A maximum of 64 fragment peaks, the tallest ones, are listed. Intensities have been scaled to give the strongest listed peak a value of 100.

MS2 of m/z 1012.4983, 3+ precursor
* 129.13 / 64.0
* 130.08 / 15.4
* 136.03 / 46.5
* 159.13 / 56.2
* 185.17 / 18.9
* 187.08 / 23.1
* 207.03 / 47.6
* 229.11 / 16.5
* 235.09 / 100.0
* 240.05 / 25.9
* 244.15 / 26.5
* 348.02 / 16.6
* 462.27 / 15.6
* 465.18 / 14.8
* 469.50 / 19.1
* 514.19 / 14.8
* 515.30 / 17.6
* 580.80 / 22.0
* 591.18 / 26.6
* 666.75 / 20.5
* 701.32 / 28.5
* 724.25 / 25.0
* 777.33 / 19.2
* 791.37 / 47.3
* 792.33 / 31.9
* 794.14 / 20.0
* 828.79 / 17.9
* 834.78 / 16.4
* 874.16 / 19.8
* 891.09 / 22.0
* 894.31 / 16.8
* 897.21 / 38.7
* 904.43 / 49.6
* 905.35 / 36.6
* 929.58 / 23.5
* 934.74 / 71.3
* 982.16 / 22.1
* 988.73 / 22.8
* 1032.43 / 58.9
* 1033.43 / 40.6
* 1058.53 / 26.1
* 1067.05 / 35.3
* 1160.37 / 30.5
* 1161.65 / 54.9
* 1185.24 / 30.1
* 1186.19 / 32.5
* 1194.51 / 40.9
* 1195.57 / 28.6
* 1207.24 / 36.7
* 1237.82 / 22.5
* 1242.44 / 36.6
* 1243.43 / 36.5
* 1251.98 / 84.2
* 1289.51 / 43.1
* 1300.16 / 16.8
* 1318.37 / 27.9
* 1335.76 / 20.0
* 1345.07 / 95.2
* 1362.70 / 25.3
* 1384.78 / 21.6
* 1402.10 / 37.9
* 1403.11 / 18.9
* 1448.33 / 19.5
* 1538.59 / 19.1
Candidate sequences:
#1 AYLWDNNKDVVEWLEKQLAEEEGTR | 0.99
Modifications: none
Matched intensity: 50%
Bonds covered: 12 of 24
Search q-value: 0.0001
From protein: acetyl-CoA carboxylase (acaca.S, A0A1L8H7I7)
Position in protein: 2263-2287
Neutral mass: 3034.473 Da
Stretches of unproven order: A1-Y2, N6-E12, W13-L14, A19-E20, E22-R25
What each peak is: b_2 235.09 | y_22++ 1345.07 | y_21++ 1251.98 | y_23+++ 934.74 | y_9 1032.43 | immonium W 159.13 | y_8 904.43 | a_2 207.03 | y_7 791.37 | immonium Y 136.03 | y_11 1289.51 | y_20++ 1194.51 | y_9 M+1 1033.43 | y_8 M+1 905.35 | y_10 1160.37 | y_5 591.18 | b_12++ 724.25 | b_15-H2O++ 929.58 | y_10++ 580.80 | y_22-H2O++ 1335.76 | b_14++ 874.16 | b_3 348.02 | y_21+++ 834.78 | y_4 462.27

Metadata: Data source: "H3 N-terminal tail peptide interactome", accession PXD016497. The material is from Xenopus laevis. Sample details: material: egg extract; extract: biotinylated H3.3 N-terminal tail peptide pull-down, streptavidin beads. The protease used was trypsin. MS instrument: Orbitrap Fusion | fragmentation: HCD. Expect fragment mass errors of up to 0.5 m/z.